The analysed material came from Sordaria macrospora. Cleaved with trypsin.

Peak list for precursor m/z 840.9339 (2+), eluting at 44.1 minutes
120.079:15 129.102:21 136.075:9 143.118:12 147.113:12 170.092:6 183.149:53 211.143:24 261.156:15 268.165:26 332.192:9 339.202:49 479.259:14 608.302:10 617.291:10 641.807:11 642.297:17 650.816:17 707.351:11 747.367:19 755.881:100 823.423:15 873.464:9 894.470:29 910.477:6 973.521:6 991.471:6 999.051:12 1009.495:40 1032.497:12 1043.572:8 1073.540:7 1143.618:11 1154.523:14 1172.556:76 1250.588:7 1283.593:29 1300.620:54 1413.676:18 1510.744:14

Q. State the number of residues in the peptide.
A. The peptide has 15 residues.

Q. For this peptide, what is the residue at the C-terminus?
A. Lysine, symbol K.

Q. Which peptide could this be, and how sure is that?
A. GLPIQYDASKEFANK
How sure: 0.99

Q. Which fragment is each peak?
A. {"y1": 147.113, "y2": 261.156, "y3": 332.192, "y4": 479.259, "y5": 608.302, "y7": 823.423, "y8": 894.470, "y9": 1009.495, "y10": 1172.556, "y11": 1300.620, "y11++": 650.816, "y12": 1413.676, "y12++": 707.351, "y13": 1510.744, "y13++": 755.881, "b3": 268.165, "y1-H2O": 129.102, "y9-H2O": 991.471, "y11-NH3": 1283.593, "y11-H2O++": 641.807, "y11-NH3++": 642.297, "y13-NH3++": 747.367, "a2": 143.118, "internal-LP-CO": 183.149, "internal-LP": 211.143, "internal-PIQ": 339.202, "internal-PIQYD": 617.291, "imm. F": 120.079, "imm. Y": 136.075}

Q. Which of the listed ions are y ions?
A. y1, y2, y3, y4, y5, y7, y8, y9, y10, y11, y12 and y13.

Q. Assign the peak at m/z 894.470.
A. m/z 894.470 represents y8, namely the last 8 residues (ASKEFANK), charge 1+.

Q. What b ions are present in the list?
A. b3.

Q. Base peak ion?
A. The peak at m/z 755.881 is y13++: the last 13 residues (PIQYDASKEFANK), charge 2+.